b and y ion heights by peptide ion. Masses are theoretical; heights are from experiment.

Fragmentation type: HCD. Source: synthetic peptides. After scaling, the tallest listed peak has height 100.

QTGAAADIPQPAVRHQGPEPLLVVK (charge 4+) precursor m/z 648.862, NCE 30
147.113(3) "y1"
230.114(4) "b2"
246.181(4) "y2"
345.250(2) "y3"
358.172(1) "b4"
429.209(1) "b5"
458.334(1) "y4"
500.246(2) "b6"
547.326(7) "y15(3+)"
599.311(1) "b18(3+)"
615.273(11) "b7"
622.363(21) "y17(3+)"
660.058(2) "y18(3+)"
668.471(5) "y6"
686.907(1) "y12(2+)"
698.400(10) "y19(3+)"
722.079(2) "y20(3+)"
728.357(7) "b8"
736.441(3) "y13(2+)"
745.758(1) "y21(3+)"
771.959(3) "y14(2+)"
788.445(1) "y23(3+)"
820.486(100) "y15(2+)"
884.515(7) "y16(2+)"
894.566(1) "y8"
933.041(43) "y17(2+)"
951.587(2) "y9"
989.583(2) "y18(2+)"
1047.097(2) "y19(2+)"

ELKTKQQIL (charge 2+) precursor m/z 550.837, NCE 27
132.102(16) "y1"
243.134(25) "b2"
245.186(47) "y2"
371.229(8) "b3"
373.245(11) "y3"
428.748(21) "b7(2+)"
429.774(100) "y7(2+)"
472.277(13) "b4"
485.290(77) "b8(2+)"
486.316(60) "y8(2+)"
501.303(8) "y4"
600.372(12) "b5"
629.398(24) "y5"
728.430(19) "b6"
730.446(69) "y6"
856.489(25) "b7"
858.541(54) "y7"
969.573(5) "b8"

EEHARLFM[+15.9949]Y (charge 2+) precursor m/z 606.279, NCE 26
182.081(8) "y1"
259.092(4) "b2"
312.148(1) "b5(2+)"
329.117(28) "y2"
368.690(2) "b6(2+)"
396.151(20) "b3"
442.225(14) "b7(2+)"
467.188(5) "b4"
476.185(10) "y3"
477.237(100) "y7(2+)"
515.742(72) "b8(2+)"
541.758(12) "y8(2+)"
589.269(5) "y4"
623.290(8) "b5"
736.374(11) "b6"
745.370(15) "y5"
816.407(29) "y6"
883.442(18) "b7"
953.466(11) "y7"
1030.477(4) "b8"

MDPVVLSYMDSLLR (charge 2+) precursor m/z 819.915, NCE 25
175.119(7) "y1"
247.075(5) "b2"
288.203(3) "y2"
344.127(14) "b3"
401.287(1) "y3"
443.196(27) "b4"
488.319(6) "y4"
542.264(43) "b5"
603.346(8) "y5"
655.348(26) "b6"
696.881(100) "y12(2+)"
734.387(17) "y6"
742.380(11) "b7"
754.395(4) "y13(2+)"
897.450(33) "y7"
905.444(3) "b8"
984.482(86) "y8"
1036.484(1) "b9"
1097.566(91) "y9"
1196.634(54) "y10"
1295.703(7) "y11"
1392.755(8) "y12"
1464.711(1) "b13"
1507.782(1) "y13"

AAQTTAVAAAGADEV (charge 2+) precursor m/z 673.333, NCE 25
118.086(20) "y1"
143.081(12) "b2"
247.129(28) "y2"
271.140(34) "b3"
362.156(27) "y3"
372.188(16) "b4"
490.214(34) "y5"
544.273(55) "b6"
561.251(98) "y6"
632.289(75) "y7"
643.341(99) "b7"
703.326(100) "y8"
714.378(45) "b8"
785.415(60) "b9"
802.394(26) "y9"
856.452(29) "b10"

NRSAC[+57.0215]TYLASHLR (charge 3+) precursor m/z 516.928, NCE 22
175.119(6) "y1"
213.135(1) "y3(2+)"
256.651(8) "y4(2+)"
288.203(7) "y2"
292.169(17) "y5(2+)"
295.129(3) "b5(2+)"
345.653(10) "b6(2+)"
348.711(25) "y6(2+)"
425.262(11) "y3"
427.185(32) "b7(2+)"
429.220(7) "b4"
430.243(10) "y7(2+)"
480.767(5) "y8(2+)"
483.727(27) "b8(2+)"
512.294(56) "y4"
519.245(12) "b9(2+)"
560.782(2) "y9(2+)"
583.331(100) "y5"
589.251(8) "b5"
631.291(5) "b11(2+)"
639.817(2) "y11(2+)"
687.833(7) "b12(2+)"
690.299(37) "b6"
696.415(57) "y6"
853.362(43) "b7"
859.478(8) "y7"
960.526(2) "y8"
966.446(10) "b8"
1037.483(2) "b9"

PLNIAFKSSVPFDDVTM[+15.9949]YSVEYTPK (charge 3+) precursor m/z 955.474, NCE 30
147.113(16) "y1"
211.144(46) "b2"
244.166(89) "y2"
325.187(100) "b3"
345.213(42) "y3"
438.271(42) "b4"
508.277(20) "y4"
509.308(38) "b5"
637.319(23) "y5"
656.377(32) "b6"
736.388(20) "y6"
766.393(22) "b14(2+)"
823.420(67) "y7"
871.504(10) "b8"
904.408(27) "y15(2+)"
986.483(70) "y8"
1057.604(61) "b10"
1133.518(29) "y9"
1234.566(60) "y10"
1260.604(15) "b22(2+)"
1807.809(12) "y15"

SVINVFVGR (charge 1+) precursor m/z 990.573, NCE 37
175.119(100) "y1"
187.108(64) "b2"
232.140(18) "y2"
300.192(35) "b3"
331.209(17) "y3"
414.235(72) "b4"
478.277(23) "y4"
513.303(36) "b5"
577.346(13) "y5"